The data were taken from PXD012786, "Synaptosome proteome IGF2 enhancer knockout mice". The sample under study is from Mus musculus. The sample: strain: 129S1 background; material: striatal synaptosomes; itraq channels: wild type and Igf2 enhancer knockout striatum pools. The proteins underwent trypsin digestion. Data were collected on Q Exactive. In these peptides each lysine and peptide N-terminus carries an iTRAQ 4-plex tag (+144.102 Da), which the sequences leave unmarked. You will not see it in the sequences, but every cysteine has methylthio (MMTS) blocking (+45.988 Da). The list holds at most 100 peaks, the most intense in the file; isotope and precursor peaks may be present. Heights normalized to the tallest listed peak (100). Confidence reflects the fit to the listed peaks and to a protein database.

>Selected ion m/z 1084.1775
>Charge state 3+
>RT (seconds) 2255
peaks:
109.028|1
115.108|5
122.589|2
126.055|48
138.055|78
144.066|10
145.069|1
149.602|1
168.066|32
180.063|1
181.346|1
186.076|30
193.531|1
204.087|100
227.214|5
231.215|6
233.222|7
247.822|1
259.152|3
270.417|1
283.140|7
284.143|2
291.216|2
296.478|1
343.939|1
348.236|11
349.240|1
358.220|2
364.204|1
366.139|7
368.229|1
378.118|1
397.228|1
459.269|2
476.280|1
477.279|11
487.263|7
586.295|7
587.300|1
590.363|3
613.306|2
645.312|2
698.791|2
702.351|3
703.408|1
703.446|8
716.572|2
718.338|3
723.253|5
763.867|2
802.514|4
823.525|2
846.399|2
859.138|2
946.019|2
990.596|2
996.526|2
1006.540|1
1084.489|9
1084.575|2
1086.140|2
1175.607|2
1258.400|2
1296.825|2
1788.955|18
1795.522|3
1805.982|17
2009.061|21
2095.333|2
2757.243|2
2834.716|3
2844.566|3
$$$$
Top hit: NVETNNSTVLIEGK carrying about 1445 Da of N-glycan of unsettled composition, 90%
Observed mass: 3249.511 Da
Fragment annotation:
HexNAc oxonium: 204.087
HexNAc fragment oxonium: 138.055
HexNAc-2H2O oxonium: 168.066
HexNAc-H2O oxonium: 186.076
Y1: 2009.061
Y0: 1805.982
y2: 348.236
y3: 477.279
HexNAc fragment oxonium: 144.066
y5: 703.446
b3: 487.263
HexHexNAc oxonium: 366.139
reporter ion: 115.108
y6: 802.514
y4: 590.363
b1: 259.152
b5: 702.351
y8: 990.596
y1: 291.216
b2: 358.220
a3: 459.269
HexNAc fragment oxonium 13C: 145.069
y2 13C: 349.240